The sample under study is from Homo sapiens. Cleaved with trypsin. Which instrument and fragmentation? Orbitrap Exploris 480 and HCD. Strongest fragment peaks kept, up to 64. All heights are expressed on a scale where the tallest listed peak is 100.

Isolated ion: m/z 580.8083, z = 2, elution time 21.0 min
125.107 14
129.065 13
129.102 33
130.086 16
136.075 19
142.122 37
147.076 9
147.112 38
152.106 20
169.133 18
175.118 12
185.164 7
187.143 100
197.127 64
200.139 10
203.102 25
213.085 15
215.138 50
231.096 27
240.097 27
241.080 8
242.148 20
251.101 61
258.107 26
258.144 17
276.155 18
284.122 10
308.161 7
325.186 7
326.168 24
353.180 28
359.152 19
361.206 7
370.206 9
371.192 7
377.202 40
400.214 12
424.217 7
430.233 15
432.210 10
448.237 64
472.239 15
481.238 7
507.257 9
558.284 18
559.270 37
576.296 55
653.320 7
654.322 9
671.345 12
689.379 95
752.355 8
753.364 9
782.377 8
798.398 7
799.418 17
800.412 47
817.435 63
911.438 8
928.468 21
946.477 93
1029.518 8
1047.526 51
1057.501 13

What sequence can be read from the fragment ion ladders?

Precursor at m/z 580.8083 and 2+, hence neutral mass 1159.602 Da.

y ladder, starting at 19.018 for water plus a proton, read from the C-terminus:
y1 147.112: +128.094 = K
y2 276.155: +129.043 = E
y3 377.202: +101.047 = T
y4 448.237: +71.035 = A
y5 576.296: +128.059 = Q
y6 689.379: +113.083 = L/I
y7 817.435: +128.056 = Q
y8 946.477: +129.042 = E
y9 1047.526: +101.049 = T
The whole peptide (MH+) lies 113.08 above the last y ion, matching L/I

Series: b; read from: N-terminus; start: a proton (1.007):
b2 215.138: +214.131 = tentatively L/I + T, order unknown
b4 472.239: +257.101 = tentatively A + W, or E + Q, order unknown

Match: LTEQLQATEK, calculated mass 1159.608 Da. The masses do not tell L from I, so that choice is not read from the ladders.

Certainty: firm, 99%
Identified fragments: 187.143 = a2; 689.379 = y6; 946.477 = y8; 448.237 = y4; 197.127 = b2-H2O; 817.435 = y7; 576.296 = y5; 1047.526 = y9; 215.138 = b2; 800.412 = y7-NH3; 377.202 = y3; 147.112 = y1; 559.270 = y5-NH3; 129.102 = y1-H2O; 353.180 = int(EQL-H2O); 240.097 = int(EQ-H2O); 231.096 = int(TE); 258.107 = int(EQ); 203.102 = int(TE-CO); 326.168 = b3-H2O; 928.468 = y8-H2O; 242.148 = int(QL); 359.152 = int(TEQ); 276.155 = y2; 558.284 = y5-H2O; 258.144 = y2-H2O; 130.086 = y1-NH3; 472.239 = b4; 213.085 = int(TE-H2O); 400.214 = y7-H2O 2+; 370.206 = int(QLQ); 1029.518 = y9-H2O; 371.192 = int(EQL)